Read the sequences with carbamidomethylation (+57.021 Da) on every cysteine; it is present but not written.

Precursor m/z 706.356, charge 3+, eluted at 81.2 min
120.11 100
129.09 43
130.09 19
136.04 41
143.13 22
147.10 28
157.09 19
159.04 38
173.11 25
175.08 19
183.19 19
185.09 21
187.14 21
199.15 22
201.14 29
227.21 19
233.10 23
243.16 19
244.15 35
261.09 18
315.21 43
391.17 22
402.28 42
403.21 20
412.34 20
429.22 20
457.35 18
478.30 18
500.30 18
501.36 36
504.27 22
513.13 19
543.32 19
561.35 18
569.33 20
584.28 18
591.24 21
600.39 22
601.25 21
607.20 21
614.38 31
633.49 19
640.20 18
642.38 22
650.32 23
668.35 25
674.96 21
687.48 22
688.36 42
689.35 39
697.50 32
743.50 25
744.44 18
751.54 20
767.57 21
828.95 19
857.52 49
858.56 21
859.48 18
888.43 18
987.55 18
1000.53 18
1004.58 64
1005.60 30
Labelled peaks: y3 +PAK at 315.21; y4 +S at 402.28; y5 +V at 501.36; y6 +I at 614.38; y7 +E at 743.50; y8 +N at 857.52; y9 +F at 1004.58; b2 +SS at 175.08; b9 at 1000.53; y1-H2O at 129.09; y2-NH3 at 201.14; y9-NH3 at 987.55; b2-H2O at 157.09; b6-H2O at 668.35; y1 or a2 at 147.10; Imm-F at 120.11; Imm-Y at 136.04; y9 M+1 at 1005.60
Likeliest peptide: SSFYNSINSIFNEIVSPAK
How sure: 99%
Lower-ranked matches: none
Modified residues: none | Calculated mass: 2116.0477 Da | Intensity explained: 39% | Cleavages seen: 9 of 18 | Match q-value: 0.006 | Measured neutral mass: 2116.046 Da | Order taken from the database: F3-S9, P17-K19

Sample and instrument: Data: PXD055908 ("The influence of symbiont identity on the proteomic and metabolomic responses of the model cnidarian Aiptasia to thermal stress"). The sample comes from Exaiptasia diaphana. Conditions of this sample: material: host tissue fraction (symbionts removed). Proteolysis: trypsin. The fragmentation method was HCD, and the measurements were made on Orbitrap Fusion Lumos. Low-resolution MS/MS; allow 0.5 m/z on fragment masses.